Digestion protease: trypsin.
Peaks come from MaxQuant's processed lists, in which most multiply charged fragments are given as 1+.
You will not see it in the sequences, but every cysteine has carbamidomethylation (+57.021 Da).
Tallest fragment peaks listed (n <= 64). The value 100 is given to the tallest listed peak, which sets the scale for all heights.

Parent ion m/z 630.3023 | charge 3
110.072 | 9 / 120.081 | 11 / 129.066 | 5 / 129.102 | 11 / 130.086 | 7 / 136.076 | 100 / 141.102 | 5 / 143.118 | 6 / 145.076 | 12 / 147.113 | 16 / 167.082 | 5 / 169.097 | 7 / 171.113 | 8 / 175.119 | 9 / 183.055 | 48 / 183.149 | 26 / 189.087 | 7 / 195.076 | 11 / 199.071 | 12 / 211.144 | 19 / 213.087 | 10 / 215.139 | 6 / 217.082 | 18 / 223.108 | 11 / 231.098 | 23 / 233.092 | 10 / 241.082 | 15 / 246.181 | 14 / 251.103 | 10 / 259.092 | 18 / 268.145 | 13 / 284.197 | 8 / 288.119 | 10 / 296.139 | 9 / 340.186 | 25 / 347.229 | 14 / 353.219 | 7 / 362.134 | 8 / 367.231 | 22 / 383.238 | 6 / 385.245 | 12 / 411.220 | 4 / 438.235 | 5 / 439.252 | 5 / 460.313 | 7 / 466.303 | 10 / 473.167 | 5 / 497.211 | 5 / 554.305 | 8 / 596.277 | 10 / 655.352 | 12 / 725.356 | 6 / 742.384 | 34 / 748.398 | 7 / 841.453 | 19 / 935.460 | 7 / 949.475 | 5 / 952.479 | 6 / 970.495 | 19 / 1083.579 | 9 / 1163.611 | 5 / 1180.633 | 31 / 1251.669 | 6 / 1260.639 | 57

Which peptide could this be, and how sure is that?
EEYSEAPLEVSTGNHVK
Confidence in the match: almost certain
Other contenders: n/a

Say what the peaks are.
147.113 → y(1)
246.181 → y(2)
383.238 → y(3)
554.305 → y(5)
655.352 → y(6)
742.384 → y(7)
841.453 → y(8)
970.495 → y(9)
1083.579 → y(10)
1180.633 → y(11)
1251.669 → y(12)
259.092 → b(2)
129.102 → y(1)-H2O
130.086 → y(1)-NH3
725.356 → y(7)-NH3
952.479 → y(9)-H2O
1163.611 → y(11)-NH3
241.082 → b(2)-H2O
231.098 → a(2)
141.102 → int. AP-CO
169.097 → int. AP
183.149 → int. PL-CO
189.087 → int. ST
199.071 → int. SE-H2O
211.144 → int. PL
217.082 → int. SE
223.108 → int. YS-CO
233.092 → int. YS-H2O
251.103 → int. YS
288.119 → int. SEA
340.186 → int. PLE
411.220 → int. EAPL
439.252 → int. PLEV
110.072 → imm. H
136.076 → imm. Y

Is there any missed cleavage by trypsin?
None.